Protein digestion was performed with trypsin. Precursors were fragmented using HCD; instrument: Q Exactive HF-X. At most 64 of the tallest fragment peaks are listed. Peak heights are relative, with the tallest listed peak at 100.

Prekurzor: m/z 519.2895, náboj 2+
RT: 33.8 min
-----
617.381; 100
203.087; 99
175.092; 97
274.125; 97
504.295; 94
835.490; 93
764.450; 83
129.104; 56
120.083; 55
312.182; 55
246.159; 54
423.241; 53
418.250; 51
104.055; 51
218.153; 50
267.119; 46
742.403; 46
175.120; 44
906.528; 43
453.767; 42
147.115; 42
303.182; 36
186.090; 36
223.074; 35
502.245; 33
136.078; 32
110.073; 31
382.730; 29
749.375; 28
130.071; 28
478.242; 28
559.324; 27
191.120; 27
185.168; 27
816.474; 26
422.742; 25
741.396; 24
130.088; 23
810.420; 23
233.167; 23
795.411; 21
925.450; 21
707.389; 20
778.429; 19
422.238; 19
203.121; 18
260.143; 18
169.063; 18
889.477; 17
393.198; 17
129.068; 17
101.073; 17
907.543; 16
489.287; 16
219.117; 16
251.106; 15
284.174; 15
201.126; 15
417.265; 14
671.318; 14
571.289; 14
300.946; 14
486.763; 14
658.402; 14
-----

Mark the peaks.
147.115 y1 | 417.265 y3 | 504.295 y4 | 617.381 y5 | 764.450 y6 | 382.730 y6(2+) | 835.490 y7 | 418.250 y7(2+) | 906.528 y8 | 453.767 y8(2+) | 203.087 b2 | 274.125 b3 | 129.104 y1-H2O | 130.088 y1-NH3 | 175.092 a2 | 191.120 int. AF-CO | 201.126 int. LS | 219.117 int. AF | 104.055 imm(M) | 120.083 imm(F)

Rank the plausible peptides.
MAAFLSNRK (confident, 99%)

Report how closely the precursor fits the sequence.
Using the theoretical m/z of 519.2817, one obtains an error of +15.1 ppm.

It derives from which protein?
Helix-turn-helix transcriptional regulator (C122C_1533, A0A9Q3SVL9, Leuconostoc gasicomitatum), residues 266 to 274.

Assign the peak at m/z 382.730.
What appears at m/z 382.730 is y6(2+), namely the last 6 residues (FLSNRK), charge 2+.

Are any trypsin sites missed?
Yes, 1; the enzyme did not cut after R8.